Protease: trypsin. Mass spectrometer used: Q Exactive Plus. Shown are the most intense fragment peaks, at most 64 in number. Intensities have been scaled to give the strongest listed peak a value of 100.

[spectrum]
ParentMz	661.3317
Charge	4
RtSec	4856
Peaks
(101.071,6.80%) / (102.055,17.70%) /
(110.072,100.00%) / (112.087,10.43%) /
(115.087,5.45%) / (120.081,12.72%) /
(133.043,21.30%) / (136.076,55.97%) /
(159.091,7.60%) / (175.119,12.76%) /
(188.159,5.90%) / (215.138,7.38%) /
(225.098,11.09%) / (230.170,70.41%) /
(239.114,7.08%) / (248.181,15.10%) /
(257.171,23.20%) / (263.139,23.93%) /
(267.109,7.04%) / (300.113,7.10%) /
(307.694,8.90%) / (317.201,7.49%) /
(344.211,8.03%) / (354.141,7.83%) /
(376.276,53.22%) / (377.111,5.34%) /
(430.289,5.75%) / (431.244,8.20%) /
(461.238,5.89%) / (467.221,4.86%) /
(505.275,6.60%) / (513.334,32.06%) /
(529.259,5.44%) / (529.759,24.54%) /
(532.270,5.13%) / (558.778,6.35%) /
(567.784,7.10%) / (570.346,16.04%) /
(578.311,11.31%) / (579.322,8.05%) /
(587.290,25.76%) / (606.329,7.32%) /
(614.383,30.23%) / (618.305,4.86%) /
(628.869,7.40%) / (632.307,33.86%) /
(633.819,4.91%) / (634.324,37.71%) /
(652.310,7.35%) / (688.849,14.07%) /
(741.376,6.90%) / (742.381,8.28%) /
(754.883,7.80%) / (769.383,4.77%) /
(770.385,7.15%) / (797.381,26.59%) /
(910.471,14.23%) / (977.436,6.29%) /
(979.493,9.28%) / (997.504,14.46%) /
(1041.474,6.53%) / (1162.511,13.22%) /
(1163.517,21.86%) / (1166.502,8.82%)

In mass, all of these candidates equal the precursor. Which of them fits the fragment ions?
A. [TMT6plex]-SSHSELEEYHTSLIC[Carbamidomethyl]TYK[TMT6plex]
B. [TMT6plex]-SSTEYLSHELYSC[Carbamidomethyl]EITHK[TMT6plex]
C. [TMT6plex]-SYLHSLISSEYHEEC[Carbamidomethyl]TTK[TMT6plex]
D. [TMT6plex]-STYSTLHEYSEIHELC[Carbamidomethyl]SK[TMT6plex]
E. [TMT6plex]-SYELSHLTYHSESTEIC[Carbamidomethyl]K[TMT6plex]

[TMT6plex]-SSTEYLSHELYSC[Carbamidomethyl]EITHK[TMT6plex], labeled B.

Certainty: fairly high
Explained peaks:
* 376.28 = y1
* 513.33 = y2
* 257.17 = y2^2
* 614.38 = y3
* 307.69 = y3^2
* 633.82 = y8^2
* 754.88 = y10^2
* 317.20 = b1
* 634.32 = b4
* 797.38 = b5
* 910.47 = b6
* 997.50 = b7
* 567.78 = b8^2
* 632.31 = b9^2
* 688.85 = b10^2
* 770.39 = b11^2
* 979.49 = b7-18
* 558.78 = b8-18^2
* 606.33 = a4
* 215.14 = int. IT
* 225.10 = int. SH
* 239.11 = int. TH
* 267.11 = int. HE
* 354.14 = int. SHE
* 377.11 = int. SC[Carbamidomethyl]E
* 467.22 = int. LSHE
* 102.06 = E immonium
* 110.07 = H immonium
* 133.04 = C(cam) immonium
* 136.08 = Y immonium
* 230.17 = cleaved tag